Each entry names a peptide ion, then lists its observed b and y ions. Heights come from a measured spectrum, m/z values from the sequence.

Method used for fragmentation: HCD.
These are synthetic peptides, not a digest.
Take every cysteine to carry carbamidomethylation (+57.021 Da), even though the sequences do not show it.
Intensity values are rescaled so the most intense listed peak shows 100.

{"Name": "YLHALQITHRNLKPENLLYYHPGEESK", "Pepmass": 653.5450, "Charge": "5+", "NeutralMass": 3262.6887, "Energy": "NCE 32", "MZ": [147.1128, 234.1448, 277.1547, 323.6558, 363.1874, 392.1852, 414.2136, 473.7169, 485.2507, 492.2300, 530.3072, 549.2515, 555.2485, 559.2703, 605.6723, 611.7906, 643.6866, 646.3043, 668.3326, 674.3677, 681.3813, 719.0760, 725.3541, 726.3933, 730.9097, 773.4304, 775.3976, 783.3632, 794.9572, 809.0801, 838.4017, 873.4712, 889.4610, 902.4492, 946.4265, 1021.5684, 1078.1104, 1109.4899, 1159.6421, 1222.5739], "relInt": [14, 37, 10, 53, 5, 8, 34, 4, 10, 4, 6, 20, 5, 13, 3, 7, 5, 100, 3, 3, 12, 4, 6, 9, 3, 6, 3, 12, 7, 3, 11, 4, 3, 2, 10, 6, 2, 10, 2, 4], "ann": ["y1", "y2", "b2", "y6^2", "y3", "y7^2", "b3", "y8^2", "b4", "y4", "b13^3", "y5", "y9^2", "y14^3", "b15^3", "y10^2", "b16^3", "y6", "y11^2", "b11^2", "b17^3", "b18^3", "y12^2", "b6", "b12^2", "b19^3", "y19^3", "y7", "b13^2", "y20^3", "y14^2", "b21^3", "y22^3", "y15^2", "y8", "b17^2", "b18^2", "y9", "b19^2", "y10"]}

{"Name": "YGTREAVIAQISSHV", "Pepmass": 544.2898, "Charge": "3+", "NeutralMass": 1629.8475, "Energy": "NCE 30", "MZ": [118.0863, 255.1452, 271.6503, 335.6796, 339.6639, 342.1772, 371.1981, 389.1981, 429.2092, 445.7402, 481.2587, 542.2933, 545.2880, 670.3519, 678.3206, 734.3994, 741.3890, 777.3890, 854.4730, 890.4730, 961.5101, 1089.5687], "relInt": [14, 23, 2, 5, 2, 14, 3, 19, 45, 11, 5, 47, 26, 19, 15, 3, 38, 100, 10, 36, 16, 9], "ann": ["y1", "y2", "y5^2", "y6^2", "b6^2", "y3", "y7^2", "b7^2", "y4", "b8^2", "b9^2", "y5", "b10^2", "y6", "b6", "y14^2", "y7", "b7", "y8", "b8", "b9", "b10"]}